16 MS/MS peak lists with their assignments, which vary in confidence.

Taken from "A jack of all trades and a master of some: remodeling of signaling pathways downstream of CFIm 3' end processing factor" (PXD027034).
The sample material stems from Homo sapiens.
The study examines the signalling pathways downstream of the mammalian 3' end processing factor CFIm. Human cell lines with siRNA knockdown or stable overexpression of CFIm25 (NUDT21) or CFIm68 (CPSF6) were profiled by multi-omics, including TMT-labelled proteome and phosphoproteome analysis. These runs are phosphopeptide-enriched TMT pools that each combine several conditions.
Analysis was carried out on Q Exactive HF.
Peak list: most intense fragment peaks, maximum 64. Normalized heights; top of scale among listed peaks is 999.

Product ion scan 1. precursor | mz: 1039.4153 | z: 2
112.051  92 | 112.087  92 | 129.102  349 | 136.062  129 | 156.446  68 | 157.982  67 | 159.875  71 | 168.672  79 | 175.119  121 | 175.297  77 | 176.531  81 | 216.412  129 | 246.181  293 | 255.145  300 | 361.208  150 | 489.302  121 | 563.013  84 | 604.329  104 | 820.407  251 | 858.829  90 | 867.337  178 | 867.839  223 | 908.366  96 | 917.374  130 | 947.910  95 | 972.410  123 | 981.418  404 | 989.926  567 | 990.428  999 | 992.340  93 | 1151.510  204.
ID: unassigned

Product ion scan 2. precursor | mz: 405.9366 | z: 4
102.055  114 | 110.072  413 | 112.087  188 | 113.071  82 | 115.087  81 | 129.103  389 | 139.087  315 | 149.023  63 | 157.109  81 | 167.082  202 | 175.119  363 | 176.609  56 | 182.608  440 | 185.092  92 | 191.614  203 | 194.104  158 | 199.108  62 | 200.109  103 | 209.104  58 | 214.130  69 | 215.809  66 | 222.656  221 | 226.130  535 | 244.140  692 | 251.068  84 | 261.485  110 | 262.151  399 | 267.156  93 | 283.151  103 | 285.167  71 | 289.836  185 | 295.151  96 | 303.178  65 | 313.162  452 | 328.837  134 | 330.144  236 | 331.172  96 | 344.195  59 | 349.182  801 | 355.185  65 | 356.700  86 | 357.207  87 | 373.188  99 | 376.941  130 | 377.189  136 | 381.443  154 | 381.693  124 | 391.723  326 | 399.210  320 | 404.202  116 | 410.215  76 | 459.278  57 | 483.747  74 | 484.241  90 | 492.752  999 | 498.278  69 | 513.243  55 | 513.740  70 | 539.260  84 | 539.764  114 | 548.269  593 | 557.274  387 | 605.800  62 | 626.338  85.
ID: RSS[Phospho]PESDRQVHSR
P(correct): 85%
Could also be: RS[Phospho]SPESDRQVHSR, 15%
The doubt is over which residue is modified.
Error: +0.5 ppm
Protein: Zinc finger CCCH domain-containing protein 13 (ZC3H13, Q5T200)
Identified fragments, assuming the first: 102.06 immonium E; 110.07 immonium H; 112.09 immonium R-NH3; 157.11 y1-H2O; 175.12 y1; 200.11 y3 2+; 226.13 b2-H2O; 244.14 b2; 261.49 y6 3+; 262.15 y2; 285.17 RQ internal; 313.16 b3-H3PO4; 328.84 y8 3+; 381.44 p-H3PO4 4+; 381.69 p-H3PO4 4+ iso1; 391.72 y6 2+; 399.21 y3; 404.20 y10 3+; 410.22 b4-H3PO4; 483.75 y8-H2O 2+; 484.24 y8-NH3 2+; 492.75 y8 2+; 498.28 y4; 513.24 b9-H3PO4 2+; 513.74 b9-H3PO4 2+ iso1; 539.26 b5-H3PO4; 548.27 y9-H2O 2+; 557.27 y9 2+; 605.80 y10 2+; 626.34 y5

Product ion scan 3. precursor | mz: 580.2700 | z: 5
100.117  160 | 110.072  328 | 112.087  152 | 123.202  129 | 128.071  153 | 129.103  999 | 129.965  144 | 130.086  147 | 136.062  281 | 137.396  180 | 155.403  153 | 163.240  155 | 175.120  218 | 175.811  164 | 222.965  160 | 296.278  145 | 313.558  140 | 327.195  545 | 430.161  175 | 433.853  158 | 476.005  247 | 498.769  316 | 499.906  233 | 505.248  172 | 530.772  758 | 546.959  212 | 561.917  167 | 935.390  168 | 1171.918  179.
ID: no confident match

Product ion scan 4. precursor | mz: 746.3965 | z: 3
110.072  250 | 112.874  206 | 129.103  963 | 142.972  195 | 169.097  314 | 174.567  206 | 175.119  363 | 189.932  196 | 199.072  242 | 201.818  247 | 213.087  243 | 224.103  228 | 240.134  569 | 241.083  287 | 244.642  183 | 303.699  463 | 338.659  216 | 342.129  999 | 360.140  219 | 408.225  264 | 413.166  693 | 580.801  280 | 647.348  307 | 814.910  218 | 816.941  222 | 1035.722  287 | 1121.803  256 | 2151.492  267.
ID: unidentified

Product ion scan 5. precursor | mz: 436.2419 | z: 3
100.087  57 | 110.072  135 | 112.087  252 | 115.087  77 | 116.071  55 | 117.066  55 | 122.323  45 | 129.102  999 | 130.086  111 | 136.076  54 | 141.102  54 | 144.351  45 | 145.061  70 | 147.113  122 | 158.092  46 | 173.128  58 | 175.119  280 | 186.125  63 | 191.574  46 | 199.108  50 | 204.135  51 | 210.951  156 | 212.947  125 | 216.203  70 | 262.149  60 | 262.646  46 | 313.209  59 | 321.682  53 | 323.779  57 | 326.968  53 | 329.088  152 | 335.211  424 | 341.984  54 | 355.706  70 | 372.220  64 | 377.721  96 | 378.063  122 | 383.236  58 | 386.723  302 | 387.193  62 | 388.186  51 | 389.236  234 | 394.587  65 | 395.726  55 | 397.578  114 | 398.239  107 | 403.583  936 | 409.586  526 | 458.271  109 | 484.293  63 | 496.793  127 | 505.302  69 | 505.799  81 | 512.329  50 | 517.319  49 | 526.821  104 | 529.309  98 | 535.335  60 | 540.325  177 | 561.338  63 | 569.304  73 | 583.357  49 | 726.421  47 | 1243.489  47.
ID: not identified

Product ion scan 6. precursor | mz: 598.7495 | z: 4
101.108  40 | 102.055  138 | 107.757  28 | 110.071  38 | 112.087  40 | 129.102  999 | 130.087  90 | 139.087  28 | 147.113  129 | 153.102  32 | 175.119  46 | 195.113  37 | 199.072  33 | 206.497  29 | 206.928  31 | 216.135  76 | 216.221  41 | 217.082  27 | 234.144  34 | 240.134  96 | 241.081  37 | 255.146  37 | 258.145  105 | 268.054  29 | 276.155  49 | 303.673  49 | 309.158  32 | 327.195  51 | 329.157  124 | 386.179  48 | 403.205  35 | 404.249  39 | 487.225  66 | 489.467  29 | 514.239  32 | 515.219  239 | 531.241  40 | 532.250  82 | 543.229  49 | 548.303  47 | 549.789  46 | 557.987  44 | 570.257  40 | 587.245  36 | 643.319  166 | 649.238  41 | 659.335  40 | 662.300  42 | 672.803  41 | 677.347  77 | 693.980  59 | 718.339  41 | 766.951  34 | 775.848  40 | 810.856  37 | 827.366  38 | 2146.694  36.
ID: unassigned

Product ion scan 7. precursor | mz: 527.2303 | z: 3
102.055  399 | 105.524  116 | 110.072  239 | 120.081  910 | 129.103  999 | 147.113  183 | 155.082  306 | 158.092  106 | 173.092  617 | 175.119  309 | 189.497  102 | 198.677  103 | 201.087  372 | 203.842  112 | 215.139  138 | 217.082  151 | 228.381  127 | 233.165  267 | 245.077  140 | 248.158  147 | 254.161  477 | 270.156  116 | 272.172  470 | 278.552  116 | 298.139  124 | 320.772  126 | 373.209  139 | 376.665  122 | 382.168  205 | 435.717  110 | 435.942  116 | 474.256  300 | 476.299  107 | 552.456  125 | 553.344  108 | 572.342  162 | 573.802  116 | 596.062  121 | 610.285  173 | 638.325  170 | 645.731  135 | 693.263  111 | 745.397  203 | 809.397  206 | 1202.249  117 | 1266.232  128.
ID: none found

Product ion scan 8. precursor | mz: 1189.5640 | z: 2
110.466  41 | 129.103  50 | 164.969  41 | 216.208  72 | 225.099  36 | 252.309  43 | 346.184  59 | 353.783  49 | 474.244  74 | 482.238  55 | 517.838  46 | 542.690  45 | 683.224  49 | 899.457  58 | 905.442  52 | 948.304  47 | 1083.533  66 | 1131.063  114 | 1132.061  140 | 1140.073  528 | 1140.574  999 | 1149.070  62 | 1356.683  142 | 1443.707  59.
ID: unidentified

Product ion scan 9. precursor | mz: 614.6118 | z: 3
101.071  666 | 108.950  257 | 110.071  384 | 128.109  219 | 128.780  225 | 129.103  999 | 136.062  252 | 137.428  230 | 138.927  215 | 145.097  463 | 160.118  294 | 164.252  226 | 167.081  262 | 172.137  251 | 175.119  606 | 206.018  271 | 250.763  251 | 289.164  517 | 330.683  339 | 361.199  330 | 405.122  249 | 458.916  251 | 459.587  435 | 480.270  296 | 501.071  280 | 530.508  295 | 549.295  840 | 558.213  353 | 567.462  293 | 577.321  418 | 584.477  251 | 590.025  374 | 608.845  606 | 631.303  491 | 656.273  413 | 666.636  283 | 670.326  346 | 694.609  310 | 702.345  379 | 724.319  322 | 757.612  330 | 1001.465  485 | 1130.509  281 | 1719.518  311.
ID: no confident match

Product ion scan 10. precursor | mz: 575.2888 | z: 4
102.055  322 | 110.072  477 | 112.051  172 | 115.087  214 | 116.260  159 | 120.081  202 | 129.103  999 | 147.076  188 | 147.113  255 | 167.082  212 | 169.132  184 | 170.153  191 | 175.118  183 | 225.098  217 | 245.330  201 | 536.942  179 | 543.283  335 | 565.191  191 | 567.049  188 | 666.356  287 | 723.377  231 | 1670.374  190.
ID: unknown

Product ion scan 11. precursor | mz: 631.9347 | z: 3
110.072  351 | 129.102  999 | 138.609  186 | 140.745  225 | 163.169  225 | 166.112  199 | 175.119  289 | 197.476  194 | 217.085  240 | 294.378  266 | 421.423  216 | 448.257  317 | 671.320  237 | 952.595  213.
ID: unassigned

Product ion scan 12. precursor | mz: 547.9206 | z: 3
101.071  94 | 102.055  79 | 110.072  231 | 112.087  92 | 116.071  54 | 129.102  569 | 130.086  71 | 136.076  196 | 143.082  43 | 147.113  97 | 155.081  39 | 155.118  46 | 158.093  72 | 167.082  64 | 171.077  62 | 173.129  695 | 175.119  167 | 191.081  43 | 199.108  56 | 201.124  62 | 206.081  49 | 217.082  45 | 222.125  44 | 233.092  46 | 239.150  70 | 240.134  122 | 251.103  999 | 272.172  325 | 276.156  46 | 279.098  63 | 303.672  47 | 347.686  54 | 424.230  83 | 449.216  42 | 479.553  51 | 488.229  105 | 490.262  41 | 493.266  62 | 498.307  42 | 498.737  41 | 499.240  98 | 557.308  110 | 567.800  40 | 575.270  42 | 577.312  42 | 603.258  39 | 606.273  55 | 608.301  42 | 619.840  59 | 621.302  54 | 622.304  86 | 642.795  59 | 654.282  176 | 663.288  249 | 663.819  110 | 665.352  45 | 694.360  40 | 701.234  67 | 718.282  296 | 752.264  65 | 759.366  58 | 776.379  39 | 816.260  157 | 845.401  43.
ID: SIQKQNS[Phospho]LGSNEEK
P(correct): 98%
Error: -0.4 ppm
Protein: WW domain-binding protein 4 (WBP4, O75554)
Identified fragments: 101.07 immonium Q; 102.06 immonium E; 129.10 y1-H2O; 130.09 y1-NH3; 147.11 y1; 173.13 a2; 201.12 b2; 276.16 y2; 498.31 IQKQ internal; 606.27 y5; 608.30 y11-H3PO4 2+; 663.29 y6; 776.38 y7; 845.40 y8-H3PO4

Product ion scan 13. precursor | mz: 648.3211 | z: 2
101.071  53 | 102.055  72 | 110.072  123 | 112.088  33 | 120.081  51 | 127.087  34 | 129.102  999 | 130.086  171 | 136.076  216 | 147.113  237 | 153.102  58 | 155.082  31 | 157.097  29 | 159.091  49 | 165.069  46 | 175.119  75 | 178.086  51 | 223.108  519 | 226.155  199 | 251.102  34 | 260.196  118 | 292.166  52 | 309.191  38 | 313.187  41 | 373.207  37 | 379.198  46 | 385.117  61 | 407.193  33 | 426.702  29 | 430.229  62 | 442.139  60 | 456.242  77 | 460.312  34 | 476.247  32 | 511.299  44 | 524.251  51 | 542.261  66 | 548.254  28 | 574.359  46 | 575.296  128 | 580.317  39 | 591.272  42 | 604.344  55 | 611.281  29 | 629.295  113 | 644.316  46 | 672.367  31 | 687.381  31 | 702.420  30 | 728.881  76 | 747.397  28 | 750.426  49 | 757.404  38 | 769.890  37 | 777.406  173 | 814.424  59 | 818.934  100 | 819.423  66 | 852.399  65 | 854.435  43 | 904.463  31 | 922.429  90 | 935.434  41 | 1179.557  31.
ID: no peptide assigned

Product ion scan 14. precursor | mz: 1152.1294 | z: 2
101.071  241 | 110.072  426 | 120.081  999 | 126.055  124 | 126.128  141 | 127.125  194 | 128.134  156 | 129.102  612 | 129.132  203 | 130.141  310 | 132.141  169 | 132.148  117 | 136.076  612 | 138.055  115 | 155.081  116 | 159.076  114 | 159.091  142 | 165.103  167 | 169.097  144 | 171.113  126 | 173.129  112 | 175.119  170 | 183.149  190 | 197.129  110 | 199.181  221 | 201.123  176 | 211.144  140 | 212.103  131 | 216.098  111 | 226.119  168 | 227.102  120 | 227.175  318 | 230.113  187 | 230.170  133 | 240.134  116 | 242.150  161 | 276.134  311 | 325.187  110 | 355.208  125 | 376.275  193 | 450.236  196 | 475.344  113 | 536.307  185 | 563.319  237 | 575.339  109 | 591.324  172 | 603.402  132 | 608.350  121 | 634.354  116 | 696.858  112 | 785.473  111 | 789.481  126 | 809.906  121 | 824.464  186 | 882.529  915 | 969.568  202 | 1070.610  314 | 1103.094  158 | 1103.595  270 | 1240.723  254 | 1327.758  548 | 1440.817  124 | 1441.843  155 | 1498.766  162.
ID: unassigned

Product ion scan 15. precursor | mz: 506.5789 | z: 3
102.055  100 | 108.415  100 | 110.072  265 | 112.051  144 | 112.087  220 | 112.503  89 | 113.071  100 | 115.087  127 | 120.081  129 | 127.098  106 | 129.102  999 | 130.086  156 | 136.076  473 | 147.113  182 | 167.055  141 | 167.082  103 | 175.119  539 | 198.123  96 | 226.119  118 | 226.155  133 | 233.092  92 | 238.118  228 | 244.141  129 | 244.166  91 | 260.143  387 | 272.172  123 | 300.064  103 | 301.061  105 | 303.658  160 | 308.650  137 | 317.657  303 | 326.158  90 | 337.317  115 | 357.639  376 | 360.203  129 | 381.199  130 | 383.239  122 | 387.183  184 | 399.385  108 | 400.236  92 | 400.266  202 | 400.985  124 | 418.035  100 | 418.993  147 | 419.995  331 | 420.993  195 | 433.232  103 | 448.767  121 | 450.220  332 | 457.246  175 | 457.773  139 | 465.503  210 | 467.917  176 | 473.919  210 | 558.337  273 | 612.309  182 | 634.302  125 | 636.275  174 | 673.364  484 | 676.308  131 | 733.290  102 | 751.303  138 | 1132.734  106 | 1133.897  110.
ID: RSHS[Phospho]PSIDGTPKR
P(correct): 90%
Could also be: RSHSPS[Phospho]IDGTPKR, 10%
The doubt is over which residue is modified.
Error: +0.1 ppm
Protein: Poly(A) polymerase gamma (PAPOLG, Q9BWT3)
Identified fragments, assuming the first: 110.07 immonium H; 112.09 immonium R-NH3; 175.12 y1; 244.14 b2; 317.66 b6-H3PO4 2+; 357.64 b6-H2O 2+; 381.20 b3; 383.24 y3-NH3; 387.18 IDGT internal; 400.27 y3; 450.22 b4-H3PO4; 473.92 p-H3PO4 3+; 558.34 y5; 634.30 b6-H3PO4; 673.36 y6

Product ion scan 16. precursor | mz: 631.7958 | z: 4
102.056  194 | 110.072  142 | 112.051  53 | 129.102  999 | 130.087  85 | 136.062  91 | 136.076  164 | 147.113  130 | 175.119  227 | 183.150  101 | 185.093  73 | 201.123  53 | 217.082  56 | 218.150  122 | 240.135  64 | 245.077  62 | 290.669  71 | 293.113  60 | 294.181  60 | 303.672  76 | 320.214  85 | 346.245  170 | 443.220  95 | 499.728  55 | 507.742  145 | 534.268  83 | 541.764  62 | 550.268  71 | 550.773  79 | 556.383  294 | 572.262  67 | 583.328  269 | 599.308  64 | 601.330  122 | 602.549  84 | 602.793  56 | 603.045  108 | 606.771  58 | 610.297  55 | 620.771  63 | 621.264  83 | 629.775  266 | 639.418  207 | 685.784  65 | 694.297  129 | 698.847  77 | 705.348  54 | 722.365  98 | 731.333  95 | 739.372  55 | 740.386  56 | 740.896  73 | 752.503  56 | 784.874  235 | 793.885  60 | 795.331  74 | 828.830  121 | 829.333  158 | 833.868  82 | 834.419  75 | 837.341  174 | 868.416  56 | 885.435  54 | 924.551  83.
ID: unassigned